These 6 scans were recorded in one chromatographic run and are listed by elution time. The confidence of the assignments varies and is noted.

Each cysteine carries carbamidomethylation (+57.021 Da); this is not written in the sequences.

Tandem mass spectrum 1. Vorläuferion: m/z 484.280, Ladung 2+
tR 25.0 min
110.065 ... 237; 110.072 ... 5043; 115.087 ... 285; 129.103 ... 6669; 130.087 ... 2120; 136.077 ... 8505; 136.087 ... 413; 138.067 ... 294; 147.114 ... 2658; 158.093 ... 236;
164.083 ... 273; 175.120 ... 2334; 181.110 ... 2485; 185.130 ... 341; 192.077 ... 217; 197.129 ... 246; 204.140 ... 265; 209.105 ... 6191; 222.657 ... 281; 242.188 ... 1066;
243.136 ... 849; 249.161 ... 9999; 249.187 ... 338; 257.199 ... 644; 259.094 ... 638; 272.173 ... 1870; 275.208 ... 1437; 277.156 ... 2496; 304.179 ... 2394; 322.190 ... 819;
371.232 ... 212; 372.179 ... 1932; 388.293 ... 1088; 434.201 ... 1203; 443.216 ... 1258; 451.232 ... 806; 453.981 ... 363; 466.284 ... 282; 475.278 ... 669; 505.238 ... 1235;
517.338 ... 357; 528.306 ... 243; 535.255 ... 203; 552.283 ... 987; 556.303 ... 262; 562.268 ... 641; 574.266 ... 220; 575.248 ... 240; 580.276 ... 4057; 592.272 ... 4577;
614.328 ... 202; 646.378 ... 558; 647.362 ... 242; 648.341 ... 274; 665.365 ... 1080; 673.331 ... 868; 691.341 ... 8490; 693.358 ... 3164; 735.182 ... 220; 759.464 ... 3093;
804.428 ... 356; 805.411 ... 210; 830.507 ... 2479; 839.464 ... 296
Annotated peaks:
- 129.103: y1-H2O+
- 130.087: y1-NH3+
- 136.077: Y immonium
- 147.114: y1+
- 249.161: a2+
- 257.199: y2-H2O+
- 275.208: y2+
- 277.156: b2+
- 475.278: p-H2O++
- 665.365: a6+
- 693.358: b6+
- 804.428: b7-NH3+
Best candidate: YLVGYPKK (prob. 0.30) / none of these (prob. 0.70)
Probable second peptide in the scan: YIVSASGDR, charge 2, m/z 484.25; its peaks: y1+ 175.120, y4+ 434.201, y5+ 505.238, y6+ 592.272, y7+ 691.341

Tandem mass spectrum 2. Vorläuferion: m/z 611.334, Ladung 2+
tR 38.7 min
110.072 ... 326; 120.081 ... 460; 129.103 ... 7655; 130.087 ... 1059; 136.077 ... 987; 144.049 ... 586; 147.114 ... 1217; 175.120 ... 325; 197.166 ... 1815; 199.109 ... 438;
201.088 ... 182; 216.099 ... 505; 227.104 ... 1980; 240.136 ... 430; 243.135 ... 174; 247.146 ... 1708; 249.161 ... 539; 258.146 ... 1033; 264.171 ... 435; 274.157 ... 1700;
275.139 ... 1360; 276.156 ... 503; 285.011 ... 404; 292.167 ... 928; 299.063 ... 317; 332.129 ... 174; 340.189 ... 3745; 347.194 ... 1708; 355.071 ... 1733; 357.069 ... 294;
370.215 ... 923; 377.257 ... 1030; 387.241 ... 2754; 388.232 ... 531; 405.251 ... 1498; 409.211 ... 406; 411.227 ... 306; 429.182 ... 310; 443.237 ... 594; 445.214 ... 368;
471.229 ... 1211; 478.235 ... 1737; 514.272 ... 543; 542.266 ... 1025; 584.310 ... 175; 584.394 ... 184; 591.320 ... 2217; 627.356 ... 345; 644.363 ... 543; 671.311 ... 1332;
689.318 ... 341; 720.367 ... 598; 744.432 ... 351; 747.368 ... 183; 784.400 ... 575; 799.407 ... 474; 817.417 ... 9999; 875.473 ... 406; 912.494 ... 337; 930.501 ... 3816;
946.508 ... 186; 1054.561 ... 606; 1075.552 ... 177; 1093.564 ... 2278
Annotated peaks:
- 129.103: y1-H2O+
- 130.087: y1-NH3+
- 136.077: Y immonium
- 147.114: y1+
- 199.109: int PE-CO
- 201.088: int AE
- 227.104: int PE
- 243.135: int EL
- 258.146: y2-H2O+
- 264.171: a2+
- 274.157: b2-H2O+
- 275.139: b2-NH3+
- 276.156: y2+
- 292.167: b2+
- 332.129: int MAE
- 340.189: int LPE
- 347.194: y3+
- 377.257: a3+
- 387.241: b3-H2O+
- 405.251: b3+
- 409.211: y7++
- 445.214: int ELMA
- 471.229: int PELM
- 478.235: y4+
- 542.266: int PELMA
- 591.320: y5+
- 671.311: int PELMAE
- 720.367: y6+
- 744.432: b6+
- 799.407: y7-H2O+
- 817.417: y7+
- 875.473: b7+
- 912.494: y8-H2O+
- 930.501: y8+
- 946.508: b8+
- 1075.552: b9+
- 1093.564: y9+
Best candidate: KYLPELMAEK (prob. 0.99)

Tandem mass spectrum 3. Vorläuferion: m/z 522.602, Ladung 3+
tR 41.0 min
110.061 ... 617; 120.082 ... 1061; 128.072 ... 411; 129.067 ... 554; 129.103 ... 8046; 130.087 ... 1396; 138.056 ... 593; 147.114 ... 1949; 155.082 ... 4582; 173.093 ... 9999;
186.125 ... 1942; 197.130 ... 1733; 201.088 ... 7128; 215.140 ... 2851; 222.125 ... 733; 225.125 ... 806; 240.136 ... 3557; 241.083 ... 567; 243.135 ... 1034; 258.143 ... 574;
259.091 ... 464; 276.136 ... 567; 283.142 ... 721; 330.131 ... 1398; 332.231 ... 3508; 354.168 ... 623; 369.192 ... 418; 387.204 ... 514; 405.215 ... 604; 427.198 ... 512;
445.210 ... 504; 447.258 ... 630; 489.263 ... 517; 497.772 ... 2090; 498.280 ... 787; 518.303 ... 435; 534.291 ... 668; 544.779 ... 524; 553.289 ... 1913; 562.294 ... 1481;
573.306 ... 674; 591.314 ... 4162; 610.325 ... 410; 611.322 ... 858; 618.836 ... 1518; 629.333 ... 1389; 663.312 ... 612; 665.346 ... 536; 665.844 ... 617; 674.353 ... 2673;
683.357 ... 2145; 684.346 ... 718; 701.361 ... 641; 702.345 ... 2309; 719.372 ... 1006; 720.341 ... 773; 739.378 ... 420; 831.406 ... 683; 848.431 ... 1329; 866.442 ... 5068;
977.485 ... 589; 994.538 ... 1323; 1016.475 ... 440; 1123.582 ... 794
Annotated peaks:
- 120.082: F immonium
- 129.103: y1-H2O+
- 130.087: y1-NH3+
- 147.114: y1+
- 173.093: a2+
- 186.125: int GK
- 201.088: b2+
- 215.140: int EI-CO
- 225.125: int EI-H2O
- 241.083: int EE-H2O
- 243.135: int EI
- 259.091: int EE
- 276.136: int FQ
- 330.131: b3+
- 332.231: y3+
- 387.204: int EKF-H2O
- 405.215: int EKF
- 447.258: y4+
- 489.263: y9-NH3++
- 497.772: y9++
- 518.303: int IEKF
- 534.291: y5+
- 553.289: y10-H2O++
- 562.294: y10++
- 573.306: y6-H2O+
- 591.314: y6+
- 610.325: y11-NH3++
- 618.836: y11++
- 674.353: y12-H2O++
- 683.357: y12++
- 701.361: y7-H2O+
- 702.345: y7-NH3+
- 719.372: y7+
- 848.431: y8-H2O+
- 866.442: y8+
- 994.538: y9+
- 1123.582: y10+
Best candidate: AEEIEKFQGSDGKK (prob. 0.99)

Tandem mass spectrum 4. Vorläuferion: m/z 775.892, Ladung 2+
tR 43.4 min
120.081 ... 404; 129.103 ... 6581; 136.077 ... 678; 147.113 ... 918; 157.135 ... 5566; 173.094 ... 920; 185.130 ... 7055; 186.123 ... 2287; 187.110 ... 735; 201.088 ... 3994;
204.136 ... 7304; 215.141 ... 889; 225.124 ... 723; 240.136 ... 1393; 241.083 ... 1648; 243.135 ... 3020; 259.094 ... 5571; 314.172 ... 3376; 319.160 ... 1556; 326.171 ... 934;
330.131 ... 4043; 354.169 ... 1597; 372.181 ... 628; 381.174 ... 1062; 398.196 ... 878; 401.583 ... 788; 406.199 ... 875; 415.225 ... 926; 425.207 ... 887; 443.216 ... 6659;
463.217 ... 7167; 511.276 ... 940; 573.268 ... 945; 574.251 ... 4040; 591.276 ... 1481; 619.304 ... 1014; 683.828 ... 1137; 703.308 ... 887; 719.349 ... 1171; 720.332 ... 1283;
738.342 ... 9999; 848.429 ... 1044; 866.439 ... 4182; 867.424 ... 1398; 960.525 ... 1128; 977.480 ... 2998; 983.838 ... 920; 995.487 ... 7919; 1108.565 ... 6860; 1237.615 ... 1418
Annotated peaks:
- 120.081: F immonium
- 129.103: y1-H2O+
- 147.113: y1+
- 157.135: a2+
- 173.094: int AE-CO
- 185.130: b2+
- 186.123: y2-H2O+
- 187.110: y2-NH3+
- 201.088: int AE
- 204.136: y2+
- 215.141: int EI-CO
- 225.124: int EI-H2O
- 241.083: int EE-H2O
- 243.135: int EI
- 259.094: int EE
- 314.172: b3+
- 319.160: y3+
- 330.131: int AEE
- 354.169: int EEI-H2O
- 372.181: int EEI
- 406.199: y4+
- 425.207: b4-H2O+
- 443.216: b4+
- 463.217: y5+
- 573.268: y6-H2O+
- 574.251: y6-NH3+
- 591.276: y6+
- 619.304: y11++
- 683.828: y12++
- 719.349: y13++
- 720.332: y7-H2O+
- 738.342: y7+
- 848.429: y8-H2O+
- 866.439: y8+
- 977.480: y9-H2O+
- 995.487: y9+
- 1108.565: y10+
- 1237.615: y11+
Best candidate: LAEEIEKFQGSDGK (prob. 0.99)

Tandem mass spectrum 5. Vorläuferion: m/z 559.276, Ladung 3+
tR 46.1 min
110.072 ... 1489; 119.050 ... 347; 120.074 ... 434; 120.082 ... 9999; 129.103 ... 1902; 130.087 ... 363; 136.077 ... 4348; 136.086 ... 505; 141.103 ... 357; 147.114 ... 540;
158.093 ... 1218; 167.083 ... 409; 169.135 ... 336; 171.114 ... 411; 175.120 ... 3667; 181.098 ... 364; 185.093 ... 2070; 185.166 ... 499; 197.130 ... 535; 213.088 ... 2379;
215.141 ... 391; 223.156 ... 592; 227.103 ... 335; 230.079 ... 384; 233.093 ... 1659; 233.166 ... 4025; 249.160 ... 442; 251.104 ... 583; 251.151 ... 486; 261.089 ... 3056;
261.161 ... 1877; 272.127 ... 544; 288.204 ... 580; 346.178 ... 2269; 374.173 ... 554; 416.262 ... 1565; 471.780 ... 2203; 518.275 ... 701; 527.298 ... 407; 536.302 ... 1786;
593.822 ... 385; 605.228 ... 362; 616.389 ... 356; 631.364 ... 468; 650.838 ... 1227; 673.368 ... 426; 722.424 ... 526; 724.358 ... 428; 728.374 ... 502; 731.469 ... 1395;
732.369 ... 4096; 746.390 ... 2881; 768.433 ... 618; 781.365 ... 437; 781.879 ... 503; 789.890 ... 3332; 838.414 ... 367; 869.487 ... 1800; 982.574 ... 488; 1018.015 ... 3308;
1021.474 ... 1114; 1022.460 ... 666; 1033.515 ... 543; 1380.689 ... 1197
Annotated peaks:
- 136.077: Y immonium
- 158.093: y1-NH3+
- 175.120: y1+
- 185.093: a2+
- 213.088: b2+
- 288.204: y2+
- 416.262: y3+
- 471.780: y7++
- 527.298: y4-H2O+
- 536.302: y8++
- 593.822: y9++
- 605.228: b5+
- 650.838: y10++
- 673.368: y5+
- 732.369: y11++
- 781.365: y12-NH3++
- 789.890: y12++
- 838.414: p++
Best candidate: PDYNDEIRQEQLR (prob. 0.99)

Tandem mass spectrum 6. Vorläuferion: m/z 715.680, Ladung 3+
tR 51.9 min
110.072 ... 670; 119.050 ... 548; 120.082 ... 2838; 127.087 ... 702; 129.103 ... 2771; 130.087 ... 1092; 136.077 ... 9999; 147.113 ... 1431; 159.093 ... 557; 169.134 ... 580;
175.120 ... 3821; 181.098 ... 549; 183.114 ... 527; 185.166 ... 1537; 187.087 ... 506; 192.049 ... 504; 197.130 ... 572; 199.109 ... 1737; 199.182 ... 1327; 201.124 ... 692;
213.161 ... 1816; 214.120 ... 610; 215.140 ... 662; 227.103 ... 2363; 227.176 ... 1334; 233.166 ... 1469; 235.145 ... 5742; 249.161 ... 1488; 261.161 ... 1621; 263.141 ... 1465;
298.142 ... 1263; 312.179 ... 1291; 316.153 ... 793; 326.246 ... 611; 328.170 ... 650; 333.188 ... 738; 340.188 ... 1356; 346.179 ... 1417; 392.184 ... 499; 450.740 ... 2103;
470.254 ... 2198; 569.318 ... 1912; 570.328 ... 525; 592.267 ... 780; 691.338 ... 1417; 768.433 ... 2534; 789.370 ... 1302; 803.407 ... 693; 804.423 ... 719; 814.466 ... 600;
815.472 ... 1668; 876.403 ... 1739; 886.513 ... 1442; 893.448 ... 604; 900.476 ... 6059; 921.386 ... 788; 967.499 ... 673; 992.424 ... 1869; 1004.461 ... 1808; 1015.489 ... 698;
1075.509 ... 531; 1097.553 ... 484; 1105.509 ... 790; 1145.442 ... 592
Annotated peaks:
- 110.072: H immonium
- 120.082: F immonium
- 175.120: y1+
- 199.109: a2+
- 227.103: b2+
- 298.142: int DSL-H2O
- 316.153: int DSL
- 333.188: y3+
- 340.188: b3+
- 450.740: y8++
- 470.254: y4+
- 569.318: y5+
- 803.407: y7+
- 900.476: y8+
- 1015.489: y9+
Best candidate: PELM(ox)AEKDSLDPSFVHASR (prob. 0.90)

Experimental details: The sample under study is from Homo sapiens. Fragmentation technique: HCD.